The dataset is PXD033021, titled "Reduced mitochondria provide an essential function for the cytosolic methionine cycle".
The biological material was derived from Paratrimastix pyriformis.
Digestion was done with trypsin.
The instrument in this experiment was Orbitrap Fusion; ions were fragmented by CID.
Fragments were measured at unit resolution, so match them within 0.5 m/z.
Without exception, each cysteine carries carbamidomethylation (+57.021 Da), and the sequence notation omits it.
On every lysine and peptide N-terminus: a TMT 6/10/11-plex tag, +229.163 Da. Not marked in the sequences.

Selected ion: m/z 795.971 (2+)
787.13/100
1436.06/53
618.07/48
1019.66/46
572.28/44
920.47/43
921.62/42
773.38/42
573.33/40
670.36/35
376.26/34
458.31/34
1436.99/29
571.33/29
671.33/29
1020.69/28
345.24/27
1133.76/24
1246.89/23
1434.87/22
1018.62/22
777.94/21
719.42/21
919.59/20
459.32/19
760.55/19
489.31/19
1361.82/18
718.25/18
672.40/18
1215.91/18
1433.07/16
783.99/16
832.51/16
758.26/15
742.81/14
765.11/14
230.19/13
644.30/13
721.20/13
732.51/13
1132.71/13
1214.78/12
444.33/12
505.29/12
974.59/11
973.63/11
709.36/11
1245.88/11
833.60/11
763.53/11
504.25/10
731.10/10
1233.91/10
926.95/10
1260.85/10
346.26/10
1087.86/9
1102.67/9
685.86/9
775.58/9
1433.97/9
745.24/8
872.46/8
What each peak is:
- y1 +K, 376.26
- y2 +L, 489.31
- y4 +TE, 719.42
- y7 +AEV, 1018.62
- y9 +LE, 1260.85
- b2 +TL, 444.33
- b4 +EA, 644.30
- b5 +E, 773.38
- b6 +V, 872.46
- b7 +T, 973.63
- b8 +E, 1102.67
- precursor-H2O++, 787.13
Assignment: TLEAEVTELK (prob. 0.99)
Modifications: only the fixed ones | Theoretical neutral mass: 1589.9282 Da | Bonds covered: 9 of 9 | Protein match: Peptidase S1 (PAPYR_9664, A0ABQ8U7R4) | Position in protein: 464-473 | Taxon: Paratrimastix pyriformis | Order not fixed by the main ion series: none